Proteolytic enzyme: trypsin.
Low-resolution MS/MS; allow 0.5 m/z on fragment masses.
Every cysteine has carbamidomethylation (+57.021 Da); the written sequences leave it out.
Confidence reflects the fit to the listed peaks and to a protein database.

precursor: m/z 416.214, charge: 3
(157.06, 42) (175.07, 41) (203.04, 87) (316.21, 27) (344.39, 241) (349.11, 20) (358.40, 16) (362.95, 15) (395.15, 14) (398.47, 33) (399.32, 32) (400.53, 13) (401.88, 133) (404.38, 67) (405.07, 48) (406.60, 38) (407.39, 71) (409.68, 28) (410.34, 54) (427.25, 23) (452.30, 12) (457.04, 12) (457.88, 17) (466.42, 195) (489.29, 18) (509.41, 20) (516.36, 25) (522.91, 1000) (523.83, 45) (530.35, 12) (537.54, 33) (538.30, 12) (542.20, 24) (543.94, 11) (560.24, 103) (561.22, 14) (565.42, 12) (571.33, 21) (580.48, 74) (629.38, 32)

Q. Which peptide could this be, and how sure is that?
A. SDLEDERVVGK
Confidence: very high
Other candidates: none found

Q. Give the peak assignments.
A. a2 175.07, b2 203.04, b3 316.21, y6++ 344.39, y7++ 401.88, b4-H2O 427.25, y8++ 466.42, y9++ 522.91, b5 560.24, b5 M+1 561.22, y10++ 580.48

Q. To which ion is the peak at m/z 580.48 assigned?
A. m/z: 580.48 | Ion: y10++ | Description: the last 10 residues (DLEDERVVGK), charge 2+

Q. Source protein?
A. small monomeric GTPase (A0A8W8LJN0), residues 123 to 133; number of other genes with the same peptide: 6.

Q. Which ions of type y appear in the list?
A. y6, y7, y8, y9 and y10.